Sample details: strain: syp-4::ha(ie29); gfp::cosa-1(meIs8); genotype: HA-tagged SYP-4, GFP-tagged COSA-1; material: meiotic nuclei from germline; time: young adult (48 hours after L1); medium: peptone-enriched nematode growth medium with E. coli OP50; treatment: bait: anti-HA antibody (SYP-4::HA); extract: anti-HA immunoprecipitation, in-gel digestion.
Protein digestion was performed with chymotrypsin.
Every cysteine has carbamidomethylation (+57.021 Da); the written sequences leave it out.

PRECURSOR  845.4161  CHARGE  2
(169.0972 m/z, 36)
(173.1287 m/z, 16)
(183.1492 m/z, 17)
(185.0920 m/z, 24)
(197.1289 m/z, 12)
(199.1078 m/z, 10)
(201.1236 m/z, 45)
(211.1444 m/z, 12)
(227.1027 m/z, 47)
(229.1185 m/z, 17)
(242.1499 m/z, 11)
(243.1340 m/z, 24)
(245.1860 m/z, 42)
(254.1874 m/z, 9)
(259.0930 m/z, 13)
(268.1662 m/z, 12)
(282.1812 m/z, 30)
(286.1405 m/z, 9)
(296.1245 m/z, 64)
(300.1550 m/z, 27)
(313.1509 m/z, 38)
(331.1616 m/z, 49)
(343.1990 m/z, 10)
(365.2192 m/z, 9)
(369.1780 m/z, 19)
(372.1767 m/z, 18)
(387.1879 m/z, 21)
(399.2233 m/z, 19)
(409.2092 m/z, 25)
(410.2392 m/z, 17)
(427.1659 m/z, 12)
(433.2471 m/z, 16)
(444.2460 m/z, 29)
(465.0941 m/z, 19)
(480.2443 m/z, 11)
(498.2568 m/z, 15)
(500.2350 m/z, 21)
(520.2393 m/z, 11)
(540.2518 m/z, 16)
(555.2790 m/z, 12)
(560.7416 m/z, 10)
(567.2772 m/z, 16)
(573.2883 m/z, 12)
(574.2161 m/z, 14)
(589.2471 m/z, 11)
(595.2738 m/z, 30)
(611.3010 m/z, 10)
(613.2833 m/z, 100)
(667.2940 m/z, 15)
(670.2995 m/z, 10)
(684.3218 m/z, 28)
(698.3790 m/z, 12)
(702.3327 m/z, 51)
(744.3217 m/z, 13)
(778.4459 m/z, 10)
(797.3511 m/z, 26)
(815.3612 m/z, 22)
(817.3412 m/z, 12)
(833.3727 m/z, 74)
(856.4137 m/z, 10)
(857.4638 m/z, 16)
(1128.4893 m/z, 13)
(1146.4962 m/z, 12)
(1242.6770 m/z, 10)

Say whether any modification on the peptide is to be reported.
No modifications to list.

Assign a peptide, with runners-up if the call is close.
TTQIEEMPESIADLI
Assignment confidence: 99%

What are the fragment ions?
y2 (245.1860), y8 (857.4638), b3 (331.1616), b4 (444.2460), b5 (573.2883), b6 (702.3327), b7 (833.3727), b10 (1146.4962), b2-H2O (185.0920), b3-H2O (313.1509), b5-H2O (555.2790), b6-H2O (684.3218), b7-H2O (815.3612), b10-H2O (1128.4893), internal-IAD (300.1550), internal-TQI (343.1990), internal-IEE (372.1767), internal-SIAD (387.1879), internal-PESIA (498.2568), internal-QIEE (500.2350), internal-PESIAD (613.2833)

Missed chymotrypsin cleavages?
The peptide has 1, after L14.

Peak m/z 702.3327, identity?
Peak at m/z 702.3327, assigned b6: the first 6 residues (TTQIEE), charge 1+.

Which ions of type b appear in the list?
b3, b4, b5, b6, b7 and b10.